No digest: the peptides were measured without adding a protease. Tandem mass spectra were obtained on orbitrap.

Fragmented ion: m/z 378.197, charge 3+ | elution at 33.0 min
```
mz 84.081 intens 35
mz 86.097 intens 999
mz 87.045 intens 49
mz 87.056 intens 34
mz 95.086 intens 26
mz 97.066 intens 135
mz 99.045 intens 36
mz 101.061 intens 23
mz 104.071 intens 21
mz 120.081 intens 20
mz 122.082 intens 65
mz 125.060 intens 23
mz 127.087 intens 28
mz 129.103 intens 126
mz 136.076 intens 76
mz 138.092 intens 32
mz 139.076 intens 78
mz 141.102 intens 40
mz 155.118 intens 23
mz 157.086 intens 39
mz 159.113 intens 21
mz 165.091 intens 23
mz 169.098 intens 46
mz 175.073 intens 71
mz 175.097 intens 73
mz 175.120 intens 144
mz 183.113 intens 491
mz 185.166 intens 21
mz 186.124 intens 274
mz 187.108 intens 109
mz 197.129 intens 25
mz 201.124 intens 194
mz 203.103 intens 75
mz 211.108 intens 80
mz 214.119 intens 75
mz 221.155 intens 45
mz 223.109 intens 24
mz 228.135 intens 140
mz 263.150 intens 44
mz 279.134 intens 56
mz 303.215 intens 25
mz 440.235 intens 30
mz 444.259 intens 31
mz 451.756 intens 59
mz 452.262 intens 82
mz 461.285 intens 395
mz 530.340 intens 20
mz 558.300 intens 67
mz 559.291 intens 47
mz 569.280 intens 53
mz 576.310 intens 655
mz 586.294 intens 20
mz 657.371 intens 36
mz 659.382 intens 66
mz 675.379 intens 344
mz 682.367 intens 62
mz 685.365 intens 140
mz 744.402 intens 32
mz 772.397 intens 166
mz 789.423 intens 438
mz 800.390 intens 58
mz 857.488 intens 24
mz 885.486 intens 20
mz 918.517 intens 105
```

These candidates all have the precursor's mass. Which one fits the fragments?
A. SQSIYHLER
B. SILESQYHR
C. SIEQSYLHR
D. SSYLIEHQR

Choice D (SSYLIEHQR).

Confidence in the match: 0.95
Fragment ions: imm L/I = 86.097, y1 = 175.120, imm Y = 136.076, b2 = 175.073, y5 = 682.367, y4 = 569.280, y3 = 440.235